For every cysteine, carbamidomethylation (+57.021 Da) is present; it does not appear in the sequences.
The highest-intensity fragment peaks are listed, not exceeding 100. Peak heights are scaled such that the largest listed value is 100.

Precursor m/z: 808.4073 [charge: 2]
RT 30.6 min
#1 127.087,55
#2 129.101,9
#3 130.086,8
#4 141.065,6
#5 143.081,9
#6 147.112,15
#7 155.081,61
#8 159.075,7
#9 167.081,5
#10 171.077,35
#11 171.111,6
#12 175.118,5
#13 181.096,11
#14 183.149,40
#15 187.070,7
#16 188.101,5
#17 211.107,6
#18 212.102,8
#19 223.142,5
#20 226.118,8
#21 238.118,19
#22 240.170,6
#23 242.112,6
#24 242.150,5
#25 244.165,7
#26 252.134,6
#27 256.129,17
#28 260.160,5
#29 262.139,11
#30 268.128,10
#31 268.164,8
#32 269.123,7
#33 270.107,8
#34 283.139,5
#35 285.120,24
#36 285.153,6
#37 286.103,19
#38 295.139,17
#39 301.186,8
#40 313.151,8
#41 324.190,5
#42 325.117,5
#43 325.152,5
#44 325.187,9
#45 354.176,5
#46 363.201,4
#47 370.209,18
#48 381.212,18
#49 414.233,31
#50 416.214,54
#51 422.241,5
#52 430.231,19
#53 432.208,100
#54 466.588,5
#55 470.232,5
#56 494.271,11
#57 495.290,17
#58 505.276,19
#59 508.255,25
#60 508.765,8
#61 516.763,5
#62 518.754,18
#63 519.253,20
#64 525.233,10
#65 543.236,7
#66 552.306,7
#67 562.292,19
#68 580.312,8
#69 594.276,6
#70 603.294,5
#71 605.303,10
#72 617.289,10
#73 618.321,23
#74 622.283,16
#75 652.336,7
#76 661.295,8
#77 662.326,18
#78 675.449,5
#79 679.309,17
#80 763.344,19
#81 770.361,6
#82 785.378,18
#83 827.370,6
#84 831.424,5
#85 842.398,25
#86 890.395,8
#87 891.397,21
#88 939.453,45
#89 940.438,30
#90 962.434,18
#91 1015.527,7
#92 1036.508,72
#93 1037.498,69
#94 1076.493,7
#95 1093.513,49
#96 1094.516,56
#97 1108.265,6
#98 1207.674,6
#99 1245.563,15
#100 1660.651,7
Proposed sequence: GPTGPIGPPGPAGQP[Oxidation]GDK (confidence 70%)
Neutral mass: 1614.800 Da
What each peak is: 147.112 y1, 262.139 y2, 432.208 y4, 617.289 y6, 785.378 y8, 842.398 y9, 939.453 y10, 470.232 y10²⁺, 1036.508 y11, 518.754 y11²⁺, 652.336 y14²⁺, 155.081 b2, 256.129 b3, 313.151 b4, 580.312 b7, 129.101 y1-H2O, 130.086 y1-NH3, 543.236 y5-NH3, 1076.493 y12-NH3, 238.118 b3-H2O, 295.139 b4-H2O, 505.276 b6-H2O, 562.292 b7-H2O, 127.087 a2, 226.118 int. GPA, 252.134 int. GPP, 268.164 int. GPI, 283.139 int. GPAG, 286.103 int. P[Oxidation]GD, 325.187 int. GPIG, 354.176 int. PAGQ, 508.255 int. PGPAGQ, 519.253 y11²⁺ iso1

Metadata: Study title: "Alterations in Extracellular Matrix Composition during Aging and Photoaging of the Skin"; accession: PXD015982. Species: Homo sapiens. Enzyme: trypsin. Instrument: LTQ Orbitrap Velos (fragmentation by HCD).